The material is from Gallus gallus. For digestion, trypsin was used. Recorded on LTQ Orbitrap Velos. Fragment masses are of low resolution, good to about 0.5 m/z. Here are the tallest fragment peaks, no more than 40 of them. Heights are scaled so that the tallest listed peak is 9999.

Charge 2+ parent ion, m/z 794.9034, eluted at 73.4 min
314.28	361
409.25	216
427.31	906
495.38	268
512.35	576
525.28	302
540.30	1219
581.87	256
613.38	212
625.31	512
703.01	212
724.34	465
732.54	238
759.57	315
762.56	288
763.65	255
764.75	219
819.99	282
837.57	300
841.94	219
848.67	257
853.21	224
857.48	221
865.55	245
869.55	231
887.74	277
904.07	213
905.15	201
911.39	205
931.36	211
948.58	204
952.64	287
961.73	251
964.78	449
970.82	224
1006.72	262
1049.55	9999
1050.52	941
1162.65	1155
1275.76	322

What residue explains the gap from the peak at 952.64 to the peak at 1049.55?
The observed gap, 96.91, agrees with the residue mass of proline (P), 97.05.

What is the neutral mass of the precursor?
First m/z − 1.00728, then × 2: 1587.792 Da.

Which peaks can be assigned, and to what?
625.31 y5, 724.34 y6 +V, 952.64 y8 +DL, 1049.55 y9 +P, 525.28 y9²⁺, 1162.65 y10 +L, 581.87 y10²⁺, 1275.76 y11 +I, 703.01 y12²⁺ +E, 759.57 y13²⁺ +L, 314.28 b3 +ALE, 427.31 b4 +I, 540.30 b5 +L, 865.55 b8 +PDL, 964.78 b9 +V, 409.25 b4-H2O, 512.35 a5, 1050.52 y9 isotope

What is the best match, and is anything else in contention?
#1 ALEILPDLVC(+57.02)C(+57.02)SAK	99%

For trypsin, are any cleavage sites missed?
Missed sites: 0.